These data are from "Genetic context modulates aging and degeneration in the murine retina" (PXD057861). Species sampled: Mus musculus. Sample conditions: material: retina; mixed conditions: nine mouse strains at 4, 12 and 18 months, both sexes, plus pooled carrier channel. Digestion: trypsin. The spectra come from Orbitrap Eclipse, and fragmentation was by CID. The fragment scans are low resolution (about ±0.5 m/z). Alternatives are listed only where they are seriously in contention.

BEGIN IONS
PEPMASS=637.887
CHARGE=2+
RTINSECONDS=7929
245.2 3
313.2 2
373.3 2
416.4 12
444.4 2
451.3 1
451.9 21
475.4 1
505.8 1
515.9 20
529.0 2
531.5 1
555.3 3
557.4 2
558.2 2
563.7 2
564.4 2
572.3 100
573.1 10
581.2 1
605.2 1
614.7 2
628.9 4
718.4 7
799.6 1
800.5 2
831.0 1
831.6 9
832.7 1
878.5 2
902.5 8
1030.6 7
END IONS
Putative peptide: [TMTpro]-DNALLAQLI (confident)
Modifications: a TMTpro tag on the N-terminus | Calculated mass: 1273.7566 Da | Taxon: Mus musculus | Residues whose order the peaks leave open: D1-L4
Peak annotations:
y2 245.2
y3 373.3
y4 444.4
parent-H2O^2 628.9
b4 718.4
b5 831.6
b5+i 832.7
b6 902.5
b7 1030.6